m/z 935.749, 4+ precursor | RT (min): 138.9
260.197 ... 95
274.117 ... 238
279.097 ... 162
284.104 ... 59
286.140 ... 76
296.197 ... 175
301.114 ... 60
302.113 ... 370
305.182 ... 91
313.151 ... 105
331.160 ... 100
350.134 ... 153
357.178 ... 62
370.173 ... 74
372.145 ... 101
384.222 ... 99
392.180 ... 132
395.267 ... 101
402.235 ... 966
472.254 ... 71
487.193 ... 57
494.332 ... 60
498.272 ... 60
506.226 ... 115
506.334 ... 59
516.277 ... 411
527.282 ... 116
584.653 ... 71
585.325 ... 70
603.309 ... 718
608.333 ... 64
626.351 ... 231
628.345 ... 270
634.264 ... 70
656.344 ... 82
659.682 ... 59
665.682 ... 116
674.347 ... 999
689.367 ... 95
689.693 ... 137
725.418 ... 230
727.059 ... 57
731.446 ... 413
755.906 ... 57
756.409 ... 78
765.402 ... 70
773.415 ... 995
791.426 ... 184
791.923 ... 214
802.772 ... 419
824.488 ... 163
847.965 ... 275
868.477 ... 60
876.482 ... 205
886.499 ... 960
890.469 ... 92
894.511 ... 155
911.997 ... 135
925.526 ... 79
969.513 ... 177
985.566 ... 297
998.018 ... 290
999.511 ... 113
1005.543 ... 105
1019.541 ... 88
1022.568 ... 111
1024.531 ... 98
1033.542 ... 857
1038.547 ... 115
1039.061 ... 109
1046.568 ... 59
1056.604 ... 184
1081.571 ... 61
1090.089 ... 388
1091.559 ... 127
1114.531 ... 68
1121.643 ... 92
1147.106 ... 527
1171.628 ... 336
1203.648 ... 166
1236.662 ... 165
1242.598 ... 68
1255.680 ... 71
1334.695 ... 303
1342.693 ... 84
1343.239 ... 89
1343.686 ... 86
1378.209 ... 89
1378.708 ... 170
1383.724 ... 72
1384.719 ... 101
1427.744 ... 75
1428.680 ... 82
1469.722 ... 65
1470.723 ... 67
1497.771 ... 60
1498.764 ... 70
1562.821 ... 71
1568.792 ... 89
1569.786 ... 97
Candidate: SDKPVVVVGSMRPGTALGADGALNLYDAVLVASNPASK
Est. probability: 99%
Lower-ranked matches: none in contention
Modified residues: none | Theoretical neutral mass: 3738.9615 Da | Explained intensity: 76% | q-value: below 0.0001 | Protein match: Periplasmic L-asparaginase II (ansB, Q1LN10) | Position in protein: 155-192 | Residues the ladder does not order: S1-K3, P4-V5, G9-R12, P13-T15, A36-K38
Annotated peaks:
279.10: int(YD)
286.14: int(DAV)
296.20: int(PVV)
301.11: int(GADG)
305.18: y3
313.15: b3-H2O
331.16: b3
350.13: int(YDA)
357.18: int(LGAD)
370.17: int(ASNP)
384.22: y4-H2O
392.18: int(LYD)
395.27: int(PVVV)
402.24: y4
494.33: int(PVVVV)
498.27: y5-H2O
506.23: int(NLYD)
516.28: y5
527.28: b5
584.65: b18+++
603.31: y6
608.33: b19+++
626.35: b6
628.35: b12++
656.34: y7-H2O
665.68: b21+++
674.35: y7
689.37: b22+++
725.42: b7
727.06: b23+++
755.91: b15++
756.41: b15++ 13C
773.42: y8
791.43: b16++
791.92: b16++ 13C
802.77: b25+++
824.49: b8
847.97: b17++
876.48: b18++
886.50: y9
912.00: b19++
969.51: b20++
985.57: y10
998.02: b21++
1024.53: b22-H2O++
1033.54: b22++
1046.57: b32+++
1056.60: y11
1081.57: b11-H2O
1090.09: b23++
1147.11: b24++
1171.63: y12
1203.65: b25++
1255.68: b12
1334.70: y13
1342.69: b27++
1378.21: b28++
1378.71: b28++ 13C
1427.74: b29++

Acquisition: The material is from Cupriavidus metallidurans CH34. Peptides were produced with trypsin as the protease. Mass spectrometer: Orbitrap Exploris 480. Fragmentation method: HCD.